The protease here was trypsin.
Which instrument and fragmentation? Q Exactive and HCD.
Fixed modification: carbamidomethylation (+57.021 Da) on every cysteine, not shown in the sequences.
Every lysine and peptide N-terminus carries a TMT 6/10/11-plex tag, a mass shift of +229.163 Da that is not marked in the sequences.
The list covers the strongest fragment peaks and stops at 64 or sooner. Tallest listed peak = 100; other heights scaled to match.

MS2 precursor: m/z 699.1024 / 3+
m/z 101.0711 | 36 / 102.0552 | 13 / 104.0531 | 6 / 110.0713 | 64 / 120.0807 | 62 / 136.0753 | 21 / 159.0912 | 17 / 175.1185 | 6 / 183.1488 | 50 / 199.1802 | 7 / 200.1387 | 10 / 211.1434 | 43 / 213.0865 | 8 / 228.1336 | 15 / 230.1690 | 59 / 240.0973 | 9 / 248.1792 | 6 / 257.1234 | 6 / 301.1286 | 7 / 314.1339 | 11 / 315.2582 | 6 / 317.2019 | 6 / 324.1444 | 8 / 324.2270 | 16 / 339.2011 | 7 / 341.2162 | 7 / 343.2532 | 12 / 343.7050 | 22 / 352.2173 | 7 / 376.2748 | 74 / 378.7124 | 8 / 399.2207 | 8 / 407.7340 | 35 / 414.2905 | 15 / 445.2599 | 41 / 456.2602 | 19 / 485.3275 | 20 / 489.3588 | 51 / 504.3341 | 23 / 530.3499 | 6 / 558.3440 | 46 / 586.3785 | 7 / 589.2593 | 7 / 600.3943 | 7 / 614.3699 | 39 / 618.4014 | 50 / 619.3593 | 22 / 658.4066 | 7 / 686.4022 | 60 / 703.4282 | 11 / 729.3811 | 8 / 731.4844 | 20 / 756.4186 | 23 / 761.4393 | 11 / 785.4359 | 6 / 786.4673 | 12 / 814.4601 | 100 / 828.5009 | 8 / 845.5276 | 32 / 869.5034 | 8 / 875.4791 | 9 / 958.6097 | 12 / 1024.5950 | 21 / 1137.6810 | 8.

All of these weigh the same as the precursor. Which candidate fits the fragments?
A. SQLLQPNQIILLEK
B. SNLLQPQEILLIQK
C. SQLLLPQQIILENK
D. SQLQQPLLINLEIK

Best fit: D

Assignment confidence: firm, 99%
Fragment matches: b(5) 814.4601 | y(1) 376.2748 | b(4) 686.4022 | cleaved tag 230.1690 | y(2) 489.3588 | y(3) 618.4014 | b(3) 558.3440 | b(2) 445.2599 | immonium Q 101.0711 | y(5) 845.5276 | b(7) 1024.5950 | y(4) 731.4844 | internal PLL 324.2270 | immonium E 102.0552 | a(5) 786.4673 | y(6) 958.6097 | y(5)-17 828.5009 | b(8) 1137.6810 | y(3)-18 600.3943 | internal LIN 341.2162 | internal QPL 339.2011 | a(4) 658.4066 | a(3) 530.3499 | b(1) 317.2019